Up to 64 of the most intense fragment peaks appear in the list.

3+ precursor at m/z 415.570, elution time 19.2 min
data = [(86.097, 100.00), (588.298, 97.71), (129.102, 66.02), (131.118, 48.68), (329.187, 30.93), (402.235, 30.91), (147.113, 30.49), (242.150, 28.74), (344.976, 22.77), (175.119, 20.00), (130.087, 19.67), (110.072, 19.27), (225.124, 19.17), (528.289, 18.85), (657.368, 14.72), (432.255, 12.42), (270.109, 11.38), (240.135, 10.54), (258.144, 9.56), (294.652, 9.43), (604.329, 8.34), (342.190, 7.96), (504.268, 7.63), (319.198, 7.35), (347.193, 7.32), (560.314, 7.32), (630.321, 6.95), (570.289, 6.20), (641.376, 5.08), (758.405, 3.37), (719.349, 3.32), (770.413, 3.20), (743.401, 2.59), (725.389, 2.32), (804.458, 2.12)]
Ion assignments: imm(L/I) 86.097, y1-H2O+ 129.102, y3-H2O+ 329.187, y1+ 147.113, y1-NH3+ 130.087, b5+ 528.289, y2-H2O+ 258.144, y5+ 604.329, b3+ 342.190, y3+ 347.193, b6+ 641.376, b7+ 770.413, y7+ 804.458
Proposed peptide: NRAVSIEKAEK - confident
Monoisotopic mass: 1243.6884 Da; Bonds covered: 7 of 10; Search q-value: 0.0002; Measured neutral mass: 1243.688 Da; Residues whose order the peaks leave open: N1-A3, A9-E10

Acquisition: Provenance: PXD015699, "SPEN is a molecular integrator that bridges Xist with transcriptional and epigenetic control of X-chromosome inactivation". The sample material stems from Mus musculus. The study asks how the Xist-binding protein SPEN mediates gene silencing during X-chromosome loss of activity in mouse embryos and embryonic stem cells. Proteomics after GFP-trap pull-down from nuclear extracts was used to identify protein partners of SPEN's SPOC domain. Sample details: material: nuclear extract; extract: GFP-trap immunoprecipitate. Digest: trypsin. MS2 spectra: HCD, acquired on Q Exactive HF-X.